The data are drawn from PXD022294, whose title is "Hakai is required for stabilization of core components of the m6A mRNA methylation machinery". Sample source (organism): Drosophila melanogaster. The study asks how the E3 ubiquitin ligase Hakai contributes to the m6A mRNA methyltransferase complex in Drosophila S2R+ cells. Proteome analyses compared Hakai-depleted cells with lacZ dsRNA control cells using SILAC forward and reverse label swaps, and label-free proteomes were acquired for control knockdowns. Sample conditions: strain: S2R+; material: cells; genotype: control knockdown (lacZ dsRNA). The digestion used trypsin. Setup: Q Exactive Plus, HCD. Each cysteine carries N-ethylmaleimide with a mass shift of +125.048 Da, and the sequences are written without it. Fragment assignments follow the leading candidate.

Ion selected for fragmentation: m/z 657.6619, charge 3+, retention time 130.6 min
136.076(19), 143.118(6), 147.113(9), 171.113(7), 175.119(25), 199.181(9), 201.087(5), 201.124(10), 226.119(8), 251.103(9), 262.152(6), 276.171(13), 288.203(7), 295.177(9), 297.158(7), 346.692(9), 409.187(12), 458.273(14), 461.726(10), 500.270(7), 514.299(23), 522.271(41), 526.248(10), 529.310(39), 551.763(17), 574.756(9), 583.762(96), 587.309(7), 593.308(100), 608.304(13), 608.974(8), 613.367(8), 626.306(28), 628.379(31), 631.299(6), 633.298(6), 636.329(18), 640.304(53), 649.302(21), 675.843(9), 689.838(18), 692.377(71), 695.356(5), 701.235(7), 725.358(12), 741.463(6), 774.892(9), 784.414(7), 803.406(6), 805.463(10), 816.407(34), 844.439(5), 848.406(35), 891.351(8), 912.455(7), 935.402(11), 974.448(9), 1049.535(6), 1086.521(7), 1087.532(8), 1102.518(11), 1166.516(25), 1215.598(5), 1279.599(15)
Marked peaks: y(1) 175.119, y(2) 262.152, y(3) 409.187, y(4) 522.271, y(5) 593.308, y(5) 2+ 297.158, y(6) 692.377, y(6) 2+ 346.692, y(7) 805.463, y(9) 1049.535, y(13) 2+ 774.892, y(14) 2+ 848.406, y(15) 2+ 912.455, b(2) 276.171, b(7) 2+ 461.726, b(8) 2+ 526.248, b(9) 1166.516, b(9) 2+ 583.762, b(10) 1279.599, b(10) 2+ 640.304, b(11) 2+ 689.838, b(12) 2+ 725.358, y(4)-CH4SO 458.273, y(5)-CH4SO 529.310, y(6)-CH4SO 628.379, y(7)-CH4SO 741.463, y(14)-CH4SO 2+ 816.407, b(9)-CH4SO 1102.518, b(9)-H2O 2+ 574.756, b(10)-CH4SO 1215.598, b(10)-H2O 2+ 631.299, prec-CH4SO 3+ 636.329, int VA-CO 143.118, int VA 171.113
First choice: FKM[+15.9949]DRLDEDIVALM[+15.9949]SR (prob. 0.99)
Modifications: oxidation on M3 and oxidation on M14
Calculated monoisotopic mass: 1969.9601 Da
Matched intensity: 72%
Backbone bonds with an ion: 12 of 15
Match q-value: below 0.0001
Protein: DNA topoisomerase 2 (Top2, P15348)
Position in protein: 207-222
Order not fixed by the main ion series: D4-D7